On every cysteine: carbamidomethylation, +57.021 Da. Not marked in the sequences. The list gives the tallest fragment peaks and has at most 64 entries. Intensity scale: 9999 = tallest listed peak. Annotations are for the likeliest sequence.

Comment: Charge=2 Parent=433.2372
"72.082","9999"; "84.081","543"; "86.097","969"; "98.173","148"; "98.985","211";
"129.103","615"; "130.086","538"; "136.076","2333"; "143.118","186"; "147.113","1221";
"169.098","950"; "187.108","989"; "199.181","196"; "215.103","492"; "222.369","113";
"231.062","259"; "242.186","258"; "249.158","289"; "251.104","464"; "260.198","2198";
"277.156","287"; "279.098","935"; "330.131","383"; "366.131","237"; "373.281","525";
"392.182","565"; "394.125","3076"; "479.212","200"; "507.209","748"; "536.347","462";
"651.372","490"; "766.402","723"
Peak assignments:
y1: 147.113
y2: 260.198
y3: 373.281
y4: 536.347
y5: 651.372
y6: 766.402
b2: 215.103
b3: 330.131
y1-H2O: 129.103
y1-NH3: 130.086
y2-H2O: 242.186
a2: 187.108
internal DD: 231.062
internal DY-CO: 251.104
internal YI: 277.156
internal DY: 279.098
internal DYI: 392.182
internal DDY: 394.125
internal DDYI: 507.209
immonium V: 72.082
immonium K-NH3: 84.081
immonium L/I: 86.097
immonium Y: 136.076
Best candidate: VDDYIIK
Match probability: 0.99
Molecular formula: C40H64N8O13; Precursor error: +0.6 ppm; Bond coverage: 6 of 6; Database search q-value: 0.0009; Measured neutral mass: 864.460 Da; Order not shown by the fragments: none

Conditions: enzyme=trypsin. Note that fragmentation was by HCD.